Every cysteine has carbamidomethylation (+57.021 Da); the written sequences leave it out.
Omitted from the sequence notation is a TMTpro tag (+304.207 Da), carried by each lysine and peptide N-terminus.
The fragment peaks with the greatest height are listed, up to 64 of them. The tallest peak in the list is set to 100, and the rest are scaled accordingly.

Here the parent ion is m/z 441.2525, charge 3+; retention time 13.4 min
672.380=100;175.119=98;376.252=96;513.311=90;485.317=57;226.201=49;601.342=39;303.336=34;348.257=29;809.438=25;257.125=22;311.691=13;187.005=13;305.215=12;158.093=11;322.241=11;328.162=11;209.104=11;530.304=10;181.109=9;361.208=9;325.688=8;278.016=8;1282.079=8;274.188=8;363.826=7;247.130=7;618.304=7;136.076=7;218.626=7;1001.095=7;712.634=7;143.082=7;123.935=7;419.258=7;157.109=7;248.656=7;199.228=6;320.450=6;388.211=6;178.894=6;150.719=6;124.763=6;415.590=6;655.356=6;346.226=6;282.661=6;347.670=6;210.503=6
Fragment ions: 175.12: y1, 274.19: y2, 530.30: y5, 601.34: y6, 672.38: y7, 809.44: y8, 376.25: b1, 513.31: b2, 325.69: b3++, 361.21: b4++, 157.11: y1-H2O, 158.09: y1-NH3, 655.36: y7-NH3, 348.26: a1, 485.32: a2, 143.08: int. AA, 181.11: int. HA-CO, 209.10: int. HA, 257.13: int. AGQ, 328.16: int. AAGQ, 305.22: intact tag
Proposed peptide: AHHAAGQAVR
Probability: 99%
Mods: only the fixed ones | Protein: CLIP-associating protein 2 (Clasp2, Q99JD4) | Residues: 388-397 | Precursor neutral mass: 1320.736 Da | Order taken from the database: G6-A8

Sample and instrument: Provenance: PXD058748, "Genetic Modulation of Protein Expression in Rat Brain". Taxonomy: Rattus norvegicus. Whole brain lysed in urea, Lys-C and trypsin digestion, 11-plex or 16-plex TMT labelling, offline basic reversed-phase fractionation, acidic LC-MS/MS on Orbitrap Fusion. Conditions of this sample: material: whole brain. Digestion was done with trypsin. Precursors were fragmented using HCD; instrument: Orbitrap Fusion.